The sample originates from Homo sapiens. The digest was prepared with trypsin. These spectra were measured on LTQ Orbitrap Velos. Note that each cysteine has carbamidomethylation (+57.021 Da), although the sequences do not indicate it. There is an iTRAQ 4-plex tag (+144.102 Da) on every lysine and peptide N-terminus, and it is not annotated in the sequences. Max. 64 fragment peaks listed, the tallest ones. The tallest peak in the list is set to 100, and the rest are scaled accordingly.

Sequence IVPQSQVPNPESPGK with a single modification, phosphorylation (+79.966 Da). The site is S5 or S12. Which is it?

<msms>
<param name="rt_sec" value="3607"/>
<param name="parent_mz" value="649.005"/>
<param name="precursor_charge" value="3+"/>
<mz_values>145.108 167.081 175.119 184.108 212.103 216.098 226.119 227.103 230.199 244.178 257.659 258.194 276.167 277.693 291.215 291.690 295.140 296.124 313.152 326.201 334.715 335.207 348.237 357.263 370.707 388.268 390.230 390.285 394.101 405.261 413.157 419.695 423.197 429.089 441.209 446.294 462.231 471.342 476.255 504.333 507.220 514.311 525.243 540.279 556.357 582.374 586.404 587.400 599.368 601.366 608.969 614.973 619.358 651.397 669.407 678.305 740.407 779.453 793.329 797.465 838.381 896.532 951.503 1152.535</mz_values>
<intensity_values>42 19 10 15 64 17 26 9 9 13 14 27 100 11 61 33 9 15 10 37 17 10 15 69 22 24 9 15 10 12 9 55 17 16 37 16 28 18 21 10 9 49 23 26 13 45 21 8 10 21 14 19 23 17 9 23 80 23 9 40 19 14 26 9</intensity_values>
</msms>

Site assignment: S12 (IVPQSQVPNPES[+79.9663]PGK). The modification must be on S12, not on S5, to fit y6²⁺ at 419.695, y8²⁺ at 525.243 and b6 at 797.465.

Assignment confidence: very strong, 99%
Assigned peaks: 145.108 is tag ion, 184.108 is int. PN-CO, 212.103 is int. PN, 216.098 is int. QS, 226.119 is int. PQ, 227.103 is int. PE, 230.199 is a1, 257.659 is y4-H3PO4²⁺, 258.194 is b1, 291.215 is y1, 295.140 is int. PQS-H2O, 313.152 is int. PQS, 348.237 is y2, 357.263 is b2, 370.707 is y6-H3PO4²⁺, 394.101 is int. PES[+79.9663], 419.695 is y6²⁺, 441.209 is int. PQSQ, 476.255 is y8-H3PO4²⁺, 514.311 is y4-H3PO4, 525.243 is y8²⁺, 540.279 is int. PQSQV, 582.374 is b4, 651.397 is b5-H2O, 669.407 is b5, 740.407 is y6-H3PO4, 779.453 is b6-H2O, 797.465 is b6, 838.381 is y6, 896.532 is b7, 951.503 is y8-H3PO4